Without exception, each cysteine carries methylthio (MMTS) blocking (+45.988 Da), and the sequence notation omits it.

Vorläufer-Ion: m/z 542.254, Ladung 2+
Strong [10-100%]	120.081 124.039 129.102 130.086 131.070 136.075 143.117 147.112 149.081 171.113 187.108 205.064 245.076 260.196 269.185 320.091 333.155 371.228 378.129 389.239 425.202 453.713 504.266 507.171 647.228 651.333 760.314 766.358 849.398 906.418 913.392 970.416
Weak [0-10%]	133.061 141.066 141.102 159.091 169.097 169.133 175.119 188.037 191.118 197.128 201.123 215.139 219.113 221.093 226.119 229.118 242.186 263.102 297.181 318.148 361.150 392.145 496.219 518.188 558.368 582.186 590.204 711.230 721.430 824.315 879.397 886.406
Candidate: IGM[Oxidation]DFDEIK (confidence 0.99)
PTMs: oxidation on M3; Explained intensity: 65%; Bond coverage: 8 of 8; Organism: Marchantia polymorpha; Stretches of unproven order: none
Peak assignments: y8-CH4SO at 906.418 | y8 at 970.416 | y1 at 147.112 | y6 at 766.358 | y1-H2O at 129.102 | y2 at 260.196 | immonium F at 120.081 | y1-NH3 at 130.086 | y5 at 651.333 | b2 at 171.113 | y4 at 504.266 | y7 at 913.392 | y3 at 389.239 | y7-CH4SO at 849.398 | a2 at 143.117 | internal-GM[Oxidation]D at 320.091 | internal-DFDE at 507.171 | y3-H2O at 371.228 | b7-CH4SO at 760.314 | internal-DFD at 378.129 | internal-DE at 245.076 | internal-GM[Oxidation] at 205.064 | b3 at 318.148 | internal-FDE at 392.145 | internal-DF at 263.102 | b7 at 824.315 | y2-H2O at 242.186

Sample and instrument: The sample was sourced from Marchantia polymorpha. Protein digestion was performed with trypsin. The spectra come from Orbitrap Exploris 480, and fragmentation was by HCD.